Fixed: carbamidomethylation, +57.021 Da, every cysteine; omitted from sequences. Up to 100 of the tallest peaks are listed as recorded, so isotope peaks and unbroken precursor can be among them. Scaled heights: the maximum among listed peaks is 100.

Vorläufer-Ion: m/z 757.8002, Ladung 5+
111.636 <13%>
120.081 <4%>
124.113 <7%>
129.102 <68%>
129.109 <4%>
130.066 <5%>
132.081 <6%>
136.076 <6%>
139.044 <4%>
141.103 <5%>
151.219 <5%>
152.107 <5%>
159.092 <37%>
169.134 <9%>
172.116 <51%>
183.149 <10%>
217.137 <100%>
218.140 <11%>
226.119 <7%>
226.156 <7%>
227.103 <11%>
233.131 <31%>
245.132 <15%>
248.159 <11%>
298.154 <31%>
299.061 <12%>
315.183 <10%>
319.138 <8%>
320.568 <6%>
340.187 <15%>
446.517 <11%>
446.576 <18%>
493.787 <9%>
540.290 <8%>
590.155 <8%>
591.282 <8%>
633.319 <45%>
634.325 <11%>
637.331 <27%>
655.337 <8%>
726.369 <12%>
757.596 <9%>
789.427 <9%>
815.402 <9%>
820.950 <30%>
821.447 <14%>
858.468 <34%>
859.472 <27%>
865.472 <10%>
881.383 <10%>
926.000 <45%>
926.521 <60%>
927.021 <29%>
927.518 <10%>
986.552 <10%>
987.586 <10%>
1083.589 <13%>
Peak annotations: y2 at 248.159, y6 at 633.319, y8 at 858.468, y9 at 986.552, y9²⁺ at 493.787, y15²⁺ at 820.950, y17²⁺ at 926.000, b2 at 245.132, y1-H2O at 129.102, y10-H2O at 1083.589, a2 at 217.137, int LPE at 340.187, imm. W at 159.092, a2 M+1 at 218.140, y6 M+1 at 634.325, y15²⁺ M+1 at 821.447, y8 M+1 at 859.472
Possible sequences:
* MIESMSRPSM[+15.9949]ELVLWKPLPELLSDKPKPSSNTK	35%
* MIESM[+15.9949]SRPSMELVLWKPLPELLSDKPKPSSNTK	25%
* another sequence or form	40%
Observed mass: 3783.965 Da

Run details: The sample analysed here came from Homo sapiens. The enzyme used for digestion was trypsin. Fragmented by HCD.